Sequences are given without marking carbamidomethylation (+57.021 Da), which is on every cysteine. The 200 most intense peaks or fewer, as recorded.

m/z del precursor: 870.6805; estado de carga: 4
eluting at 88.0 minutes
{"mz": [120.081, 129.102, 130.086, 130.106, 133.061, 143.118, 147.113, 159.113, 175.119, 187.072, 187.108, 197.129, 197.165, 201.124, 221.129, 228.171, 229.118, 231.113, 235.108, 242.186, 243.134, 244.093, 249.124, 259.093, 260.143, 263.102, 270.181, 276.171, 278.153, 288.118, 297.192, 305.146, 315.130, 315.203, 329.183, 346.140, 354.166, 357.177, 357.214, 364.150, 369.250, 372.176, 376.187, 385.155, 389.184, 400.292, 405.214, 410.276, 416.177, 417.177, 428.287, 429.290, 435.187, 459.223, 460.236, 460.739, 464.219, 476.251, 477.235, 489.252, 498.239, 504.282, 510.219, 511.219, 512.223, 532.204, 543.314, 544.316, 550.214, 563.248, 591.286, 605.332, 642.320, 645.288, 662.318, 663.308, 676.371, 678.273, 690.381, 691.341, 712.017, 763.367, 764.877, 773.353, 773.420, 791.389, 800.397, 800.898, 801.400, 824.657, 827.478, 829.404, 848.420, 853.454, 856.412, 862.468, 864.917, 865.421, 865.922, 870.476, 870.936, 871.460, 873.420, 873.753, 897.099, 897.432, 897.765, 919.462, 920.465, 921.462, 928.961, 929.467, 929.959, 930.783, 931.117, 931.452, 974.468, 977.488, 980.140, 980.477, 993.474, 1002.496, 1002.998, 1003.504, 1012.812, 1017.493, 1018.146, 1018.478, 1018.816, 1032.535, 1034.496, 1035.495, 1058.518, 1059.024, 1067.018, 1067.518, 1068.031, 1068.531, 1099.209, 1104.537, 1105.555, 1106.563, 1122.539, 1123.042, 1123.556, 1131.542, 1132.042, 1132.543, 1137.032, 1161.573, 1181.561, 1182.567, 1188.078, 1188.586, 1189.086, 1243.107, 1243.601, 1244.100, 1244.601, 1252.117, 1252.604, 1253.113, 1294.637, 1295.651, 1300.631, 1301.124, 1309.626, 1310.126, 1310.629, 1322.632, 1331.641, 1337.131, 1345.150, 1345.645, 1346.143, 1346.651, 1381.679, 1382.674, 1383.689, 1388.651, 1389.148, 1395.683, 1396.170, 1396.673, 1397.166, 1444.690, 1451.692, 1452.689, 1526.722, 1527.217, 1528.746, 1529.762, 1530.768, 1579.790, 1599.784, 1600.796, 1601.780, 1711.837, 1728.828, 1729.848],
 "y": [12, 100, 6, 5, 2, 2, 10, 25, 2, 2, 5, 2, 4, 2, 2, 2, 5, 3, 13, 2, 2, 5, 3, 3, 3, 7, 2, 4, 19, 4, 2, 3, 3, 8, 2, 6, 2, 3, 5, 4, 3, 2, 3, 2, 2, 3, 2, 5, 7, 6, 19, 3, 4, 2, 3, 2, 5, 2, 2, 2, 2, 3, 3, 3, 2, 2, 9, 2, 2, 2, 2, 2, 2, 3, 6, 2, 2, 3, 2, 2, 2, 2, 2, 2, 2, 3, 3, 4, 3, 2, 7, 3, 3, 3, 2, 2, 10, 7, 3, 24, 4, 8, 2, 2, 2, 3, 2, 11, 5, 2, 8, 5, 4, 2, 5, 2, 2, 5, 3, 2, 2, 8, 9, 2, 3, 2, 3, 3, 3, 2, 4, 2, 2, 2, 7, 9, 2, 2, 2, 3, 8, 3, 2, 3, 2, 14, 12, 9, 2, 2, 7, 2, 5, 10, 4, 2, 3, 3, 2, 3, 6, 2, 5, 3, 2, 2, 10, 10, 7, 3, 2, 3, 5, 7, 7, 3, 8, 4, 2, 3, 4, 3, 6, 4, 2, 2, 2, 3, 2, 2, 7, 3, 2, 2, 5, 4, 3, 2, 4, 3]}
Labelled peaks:
147.113 → y1 +K
278.153 → y2 +M
464.219 → y4 +GE
662.318 → y6 +PT
763.367 → y7 +T
919.462 → y8 +R
460.236 → y8^2
1034.496 → y9 +D
1181.561 → y10 +F
591.286 → y10^2
1294.637 → y11 +L
1381.679 → y12 +S
691.341 → y12^2
1528.746 → y13 +F
764.877 → y13^2
1599.784 → y14 +A
800.397 → y14^2
1728.828 → y15 +E
864.917 → y15^2
928.961 → y16^2 +K
1002.496 → y17^2 +F
1067.018 → y18^2 +E
1131.542 → y19^2 +E
1188.078 → y20^2 +I
1252.117 → y21^2 +Q
1309.626 → y22^2 +D
873.420 → y22^3
1345.150 → y23^2 +A
897.099 → y23^3
930.783 → y24^3 +T
1526.722 → y26^2 +DF
1018.146 → y26^3
187.108 → b2 +SV
315.203 → b3 +K
428.287 → b4 +I
543.314 → b5 +D
690.381 → b6 +F
862.468 → b8 +TA
977.488 → b9 +D
489.252 → b9^2
1105.555 → b10 +Q
129.102 → y1-H2O
130.086 → y1-NH3
260.143 → y2-H2O
389.184 → y3-H2O
645.288 → y6-NH3
791.389 → y14-H2O^2
856.412 → y15-NH3^2
1122.539 → y19-H2O^2
1243.107 → y21-H2O^2
1243.601 → y21-NH3^2
1300.631 → y22-H2O^2
297.192 → b3-H2O
410.276 → b4-H2O
773.420 → b7-H2O
159.113 → a2
400.292 → a4
187.072 → int AD
201.124 → int SL
221.129 → int FT-CO
228.171 → int VK
229.118 → int ID
231.113 → int FT-H2O
235.108 → int FS
242.186 → int KI
243.134 → int IE
244.093 → int DQ
249.124 → int FT
259.093 → int EE
263.102 → int DF
276.171 → int FK
288.118 → int TAD
315.130 → int ADQ
329.183 → int KEA
346.140 → int DFT-H2O
354.166 → int IEE-H2O
357.177 → int DQI
357.214 → int KID
364.150 → int DFT
372.176 → int IEE
376.187 → int IDF
405.214 → int EFK
416.177 → int TADQ
435.187 → int DFTA
476.251 → int FKEA
477.235 → int IDFT
504.282 → int KIDF
120.081 → immonium F
130.106 → y1-H2O+i
429.290 → b4+i
460.739 → y8^2+i
544.316 → b5+i
800.898 → y14^2+i
801.400 → y14^2+2i
865.421 → y15^2+i
865.922 → y15^2+2i
873.753 → y22^3+i
897.432 → y23^3+i
897.765 → y23^3+2i
920.465 → y8+i
921.462 → y8+2i
929.467 → y16^2+i
931.117 → y24^3+i
931.452 → y24^3+2i
1002.998 → y17^2+i
1003.504 → y17^2+2i
1018.478 → y26^3+i
1018.816 → y26^3+2i
1035.495 → y9+i
1067.518 → y18^2+i
1106.563 → b10+i
1123.042 → y19-H2O^2+i
1132.042 → y19^2+i
1132.543 → y19^2+2i
1182.567 → y10+i
1188.586 → y20^2+i
1189.086 → y20^2+2i
1244.100 → y21-NH3^2+i
1244.601 → y21-NH3^2+2i
1295.651 → y11+i
1301.124 → y22-H2O^2+i
1310.126 → y22^2+i
1310.629 → y22^2+2i
1345.645 → y23^2+i
1346.143 → y23^2+2i
1346.651 → y23^2+3i
1382.674 → y12+i
1383.689 → y12+2i
1527.217 → y26^2+i
1529.762 → y13+i
1530.768 → y13+2i
1600.796 → y14+i
Peptide call: SVKIDFTADQIEEFKEAFSLFDRTPTGEMK, 0.99
Formula: C156H239N37O51S; Precursor error: -1.1 ppm; Source protein: Myosin light chain 4 (MYL4, P12829); Residues: 43-72; Residues the ladder does not order: S1-V2, P25-T26, G27-E28

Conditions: Source organism: Homo sapiens. Sample details: clinical group: histologically normal; time: fetal; material: heart; extract: basic reversed-phase peptide fractionation; method: basic reversed-phase fractionation, LTQ Orbitrap Elite; fraction: 18. Enzymatic digestion was performed using trypsin. The data were collected using HCD fragmentation.